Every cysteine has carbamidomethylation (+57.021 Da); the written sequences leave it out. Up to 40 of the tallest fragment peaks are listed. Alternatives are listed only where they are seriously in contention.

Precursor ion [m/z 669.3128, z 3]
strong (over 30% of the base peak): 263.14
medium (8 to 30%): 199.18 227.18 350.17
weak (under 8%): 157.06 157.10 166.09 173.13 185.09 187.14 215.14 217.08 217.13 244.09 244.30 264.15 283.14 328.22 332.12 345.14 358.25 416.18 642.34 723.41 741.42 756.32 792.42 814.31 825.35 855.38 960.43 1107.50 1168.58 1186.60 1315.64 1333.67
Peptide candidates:
1. LLTDQAVDKDSFYCSPF, firm, 99%
PTMs: only the fixed ones
Molecular formula: C90H132N20O30S
Precursor mass error: +1.3 ppm
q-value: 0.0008
Peptide ends: one end was not made by the enzyme
Peak annotations:
* 157.10 = internal-SP-CO
* 166.09 = y1
* 185.09 = internal-SP
* 187.14 = internal-LT-CO
* 199.18 = a2
* 215.14 = internal-LT
* 217.08 = internal-TD
* 227.18 = b2
* 244.09 = internal-DQ
* 263.14 = y2
* 328.22 = b3
* 345.14 = internal-TDQ
* 350.17 = y3
* 416.18 = internal-TDQA
* 642.34 = b6
* 723.41 = b7-H2O
* 741.42 = b7
* 1168.58 = b11-H2O
* 1186.60 = b11
* 1315.64 = b12-H2O
* 1333.67 = b12

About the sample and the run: The proteins underwent trypsin digestion. The experiment used Q Exactive Plus as its mass spectrometer.